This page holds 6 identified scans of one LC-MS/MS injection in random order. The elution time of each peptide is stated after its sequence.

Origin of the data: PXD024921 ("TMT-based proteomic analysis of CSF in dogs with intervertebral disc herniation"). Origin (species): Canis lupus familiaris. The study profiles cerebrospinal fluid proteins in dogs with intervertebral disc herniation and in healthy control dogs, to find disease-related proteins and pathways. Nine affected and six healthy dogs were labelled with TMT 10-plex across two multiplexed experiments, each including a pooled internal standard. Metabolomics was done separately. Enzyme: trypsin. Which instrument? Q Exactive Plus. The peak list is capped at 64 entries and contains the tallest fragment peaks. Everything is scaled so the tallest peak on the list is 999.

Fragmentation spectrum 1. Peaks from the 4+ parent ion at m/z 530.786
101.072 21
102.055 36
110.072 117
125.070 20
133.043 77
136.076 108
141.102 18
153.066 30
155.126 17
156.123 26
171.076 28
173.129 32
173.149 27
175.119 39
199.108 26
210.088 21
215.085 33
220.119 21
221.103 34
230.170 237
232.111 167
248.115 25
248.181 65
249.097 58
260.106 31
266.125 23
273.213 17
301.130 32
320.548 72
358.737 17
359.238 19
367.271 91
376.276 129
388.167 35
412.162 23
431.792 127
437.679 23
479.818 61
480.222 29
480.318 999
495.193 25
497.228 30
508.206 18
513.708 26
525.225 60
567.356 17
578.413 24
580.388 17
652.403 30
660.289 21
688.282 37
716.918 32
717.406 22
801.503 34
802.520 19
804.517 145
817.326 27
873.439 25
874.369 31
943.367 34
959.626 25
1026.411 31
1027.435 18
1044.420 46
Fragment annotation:
y(1): 376.276
y(2)++: 367.271
y(3)++: 431.792
y(4): 959.626
y(4)++: 480.318
y(4)+++: 320.548
y(8)++: 652.403
y(9)++: 716.918
b(2): 260.106
b(3): 388.167
b(4): 525.225
b(5): 688.282
b(6): 817.326
b(7)++: 437.679
b(8)-H2O: 943.367
b(9)-H2O: 1044.420
a(1): 133.043
a(2): 232.111
a(4): 497.228
a(5): 660.289
int. QH: 266.125
int. HY: 301.130
imm Q: 101.072
imm E: 102.055
imm H: 110.072
imm Y: 136.076
intact tag: 230.170
Best candidate: C(+57.02)VQHYEGSTVPEK(+229.16)K(+229.16)
Probability: 0.99
tR = 45.8 min

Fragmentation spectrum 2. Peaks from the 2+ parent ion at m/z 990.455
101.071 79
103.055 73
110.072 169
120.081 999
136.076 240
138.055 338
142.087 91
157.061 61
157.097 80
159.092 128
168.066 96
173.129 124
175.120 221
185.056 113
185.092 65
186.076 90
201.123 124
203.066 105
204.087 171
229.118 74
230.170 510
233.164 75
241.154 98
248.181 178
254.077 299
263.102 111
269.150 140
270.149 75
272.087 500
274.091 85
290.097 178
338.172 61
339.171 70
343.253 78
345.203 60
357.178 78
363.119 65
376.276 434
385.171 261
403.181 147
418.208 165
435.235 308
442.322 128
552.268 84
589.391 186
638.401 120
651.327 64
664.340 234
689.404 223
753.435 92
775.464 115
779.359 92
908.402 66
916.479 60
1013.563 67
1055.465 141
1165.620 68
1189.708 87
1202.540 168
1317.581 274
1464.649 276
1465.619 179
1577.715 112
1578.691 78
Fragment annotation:
y(1): 175.120
y(3): 435.235
y(5): 664.340
y(6): 779.359
y(7): 908.402
y(8): 1055.465
y(9): 1202.540
y(10): 1317.581
y(11): 1464.649
y(12): 1577.715
b(2): 203.066
b(3): 290.097
b(4): 403.181
y(3)-NH3: 418.208
b(2)-H2O: 185.056
b(3)-H2O: 272.087
b(4)-H2O: 385.171
int. SI-CO: 173.129
int. SI: 201.123
int. FD: 263.102
imm Q: 101.071
imm F: 120.081
imm Y: 136.076
Best candidate: DSSILFDFFEDTQPYR
Probability: 0.99
tR = 114.9 min

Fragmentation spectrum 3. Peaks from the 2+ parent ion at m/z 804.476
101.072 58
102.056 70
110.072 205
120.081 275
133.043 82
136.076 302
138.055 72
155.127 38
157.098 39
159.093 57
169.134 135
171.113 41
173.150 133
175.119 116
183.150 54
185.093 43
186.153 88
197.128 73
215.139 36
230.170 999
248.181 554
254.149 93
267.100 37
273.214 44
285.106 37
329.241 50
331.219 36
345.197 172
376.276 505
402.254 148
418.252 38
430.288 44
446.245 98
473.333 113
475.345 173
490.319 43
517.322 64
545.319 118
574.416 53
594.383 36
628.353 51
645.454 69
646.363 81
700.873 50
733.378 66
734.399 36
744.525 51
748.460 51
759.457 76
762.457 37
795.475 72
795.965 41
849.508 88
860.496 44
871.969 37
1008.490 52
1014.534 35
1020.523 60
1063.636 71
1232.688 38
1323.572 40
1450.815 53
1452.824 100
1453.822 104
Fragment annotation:
y(1): 376.276
y(2): 475.345
y(4): 748.460
y(5): 849.508
y(7): 1063.636
b(1): 345.197
b(2): 446.245
b(3): 545.319
b(4): 646.363
b(6): 860.496
b(7): 1020.523
b(9): 1232.688
b(4)-H2O: 628.353
a(2): 418.252
a(3): 517.322
p-H2O++: 795.475
p-NH3++: 795.965
imm C(cam): 133.043
intact tag: 230.170
Best candidate: (+229.16)-N(+0.98)TVTLTC(+57.02)LVK(+229.16)
Probability: 0.99
tR = 80.2 min

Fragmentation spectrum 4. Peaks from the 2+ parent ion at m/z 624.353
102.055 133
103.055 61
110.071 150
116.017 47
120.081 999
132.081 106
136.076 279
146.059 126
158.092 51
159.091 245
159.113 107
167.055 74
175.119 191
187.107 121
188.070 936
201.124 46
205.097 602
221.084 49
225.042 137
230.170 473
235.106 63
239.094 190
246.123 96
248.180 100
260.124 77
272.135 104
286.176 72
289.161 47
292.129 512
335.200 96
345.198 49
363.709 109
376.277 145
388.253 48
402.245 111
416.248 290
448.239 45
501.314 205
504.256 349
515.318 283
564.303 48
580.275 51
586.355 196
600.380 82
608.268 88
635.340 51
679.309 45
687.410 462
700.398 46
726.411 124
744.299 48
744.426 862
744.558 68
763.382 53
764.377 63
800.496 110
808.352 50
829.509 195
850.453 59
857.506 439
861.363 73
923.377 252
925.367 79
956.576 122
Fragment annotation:
y(1): 205.097
y(2): 292.129
b(1): 416.248
b(2): 515.318
b(3): 586.355
b(5): 744.426
b(6): 857.506
b(7): 956.576
b(5)-H2O: 726.411
a(1): 388.253
a(6): 829.509
imm W: 159.091
intact tag: 230.170
Best candidate: (+229.16)-WVATGIVSW
Probability: 0.99
tR = 108.2 min

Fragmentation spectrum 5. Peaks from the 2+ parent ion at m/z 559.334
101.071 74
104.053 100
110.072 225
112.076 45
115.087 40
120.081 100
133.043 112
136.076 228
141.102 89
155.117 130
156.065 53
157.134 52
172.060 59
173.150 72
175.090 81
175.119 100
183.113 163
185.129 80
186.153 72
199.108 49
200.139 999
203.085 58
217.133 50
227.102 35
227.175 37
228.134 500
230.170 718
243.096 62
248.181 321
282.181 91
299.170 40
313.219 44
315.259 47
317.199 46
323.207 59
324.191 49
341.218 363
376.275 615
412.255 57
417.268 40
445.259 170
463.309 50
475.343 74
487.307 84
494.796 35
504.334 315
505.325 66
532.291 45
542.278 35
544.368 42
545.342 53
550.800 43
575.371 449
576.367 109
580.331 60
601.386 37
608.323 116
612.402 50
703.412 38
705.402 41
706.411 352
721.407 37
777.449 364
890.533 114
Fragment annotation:
y(1): 376.275
y(2): 504.334
y(3): 575.371
y(4): 706.411
y(5): 777.449
y(6): 890.533
b(2): 228.134
b(3): 341.218
b(4): 412.255
y(2)-NH3: 487.307
b(3)-H2O: 323.207
b(3)-NH3: 324.191
a(2): 200.139
int. LA-CO: 157.134
int. AM-CO: 175.090
int. LA: 185.129
int. AM: 203.085
int. LL: 227.175
imm Q: 101.071
imm M: 104.053
intact tag: 230.170
Best candidate: NLLAMAQK(+229.16)
Probability: 0.99
tR = 67.1 min

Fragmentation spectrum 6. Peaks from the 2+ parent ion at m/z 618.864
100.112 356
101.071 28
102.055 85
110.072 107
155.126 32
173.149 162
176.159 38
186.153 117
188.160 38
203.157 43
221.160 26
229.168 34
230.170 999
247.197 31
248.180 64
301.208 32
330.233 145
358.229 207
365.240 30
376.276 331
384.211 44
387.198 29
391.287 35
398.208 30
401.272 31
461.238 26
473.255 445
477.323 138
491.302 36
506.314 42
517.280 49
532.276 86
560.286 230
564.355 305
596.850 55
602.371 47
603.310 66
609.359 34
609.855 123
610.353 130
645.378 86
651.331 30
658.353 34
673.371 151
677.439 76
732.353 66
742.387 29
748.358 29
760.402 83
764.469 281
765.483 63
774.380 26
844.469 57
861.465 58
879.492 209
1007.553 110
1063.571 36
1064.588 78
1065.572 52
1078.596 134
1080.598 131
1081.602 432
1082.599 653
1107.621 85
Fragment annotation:
y(1): 376.276
y(2): 477.323
y(3): 564.355
y(4): 677.439
y(5): 764.469
y(6): 879.492
b(1): 358.229
b(2): 473.255
b(3): 560.286
b(4): 673.371
b(5): 760.402
b(5)-H2O: 742.387
a(1): 330.233
a(4): 645.378
p-H2O++: 609.855
p-NH3++: 610.353
imm Q: 101.071
intact tag: 230.170
Best candidate: (+229.16)-QDSISTK(+229.16)
Probability: 0.99
tR = 48.6 min